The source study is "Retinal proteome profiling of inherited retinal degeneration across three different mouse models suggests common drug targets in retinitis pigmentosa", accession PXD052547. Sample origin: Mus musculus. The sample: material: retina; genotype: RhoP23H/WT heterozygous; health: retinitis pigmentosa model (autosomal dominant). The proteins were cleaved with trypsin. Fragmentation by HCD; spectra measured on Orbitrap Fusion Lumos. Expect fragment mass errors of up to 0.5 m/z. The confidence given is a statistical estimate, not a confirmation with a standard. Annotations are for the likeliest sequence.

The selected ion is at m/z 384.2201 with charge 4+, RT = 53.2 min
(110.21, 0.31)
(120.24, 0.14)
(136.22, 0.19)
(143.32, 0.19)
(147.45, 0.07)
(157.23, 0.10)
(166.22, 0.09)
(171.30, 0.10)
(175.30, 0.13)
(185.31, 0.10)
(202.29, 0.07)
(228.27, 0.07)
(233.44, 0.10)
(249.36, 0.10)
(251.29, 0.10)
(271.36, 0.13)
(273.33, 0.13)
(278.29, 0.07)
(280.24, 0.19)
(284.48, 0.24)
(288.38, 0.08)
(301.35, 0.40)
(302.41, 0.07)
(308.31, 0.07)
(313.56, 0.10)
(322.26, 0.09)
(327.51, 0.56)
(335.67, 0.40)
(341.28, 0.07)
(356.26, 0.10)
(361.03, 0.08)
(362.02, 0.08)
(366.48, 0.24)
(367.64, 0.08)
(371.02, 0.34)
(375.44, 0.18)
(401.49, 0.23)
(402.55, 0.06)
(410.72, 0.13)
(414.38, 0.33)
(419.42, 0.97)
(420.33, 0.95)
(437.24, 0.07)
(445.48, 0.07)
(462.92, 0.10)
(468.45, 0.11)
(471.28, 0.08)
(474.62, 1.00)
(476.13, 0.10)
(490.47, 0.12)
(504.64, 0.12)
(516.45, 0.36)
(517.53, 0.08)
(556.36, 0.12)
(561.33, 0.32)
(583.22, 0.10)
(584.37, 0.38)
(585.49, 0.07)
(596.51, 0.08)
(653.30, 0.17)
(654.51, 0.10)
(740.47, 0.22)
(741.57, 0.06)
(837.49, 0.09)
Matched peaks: {"474.62": "y12(3+)", "419.42": "y7(2+)", "327.51": "y5(2+)", "584.37": "b5", "516.45": "y4", "371.02": "y6(2+)", "414.38": "b3", "110.21": "immonium H", "401.49": "y3", "740.47": "y6", "280.24": "y7(3+)", "136.22": "immonium Y", "653.30": "y5", "271.36": "y2-NH3", "175.30": "y1", "504.64": "y9(2+)", "249.36": "a2", "476.13": "y8(2+)", "157.23": "y1-H2O", "837.49": "y7", "517.53": "y4 isotope", "288.38": "y2", "585.49": "b5 isotope", "402.55": "y3 isotope", "741.57": "y6 isotope"}
Call: LYHLGIPSHDLLR (prob. 99%)
Modifications: none
Monoisotopic mass: 1532.8463 Da
Explained intensity: 52%
Bond coverage: 11 of 12
Source protein: Sterile alpha motif domain-containing protein 11 (Samd11, Q1RNF8)
Location: 88-100
Species: Mus musculus
Order taken from the database: Y2-H3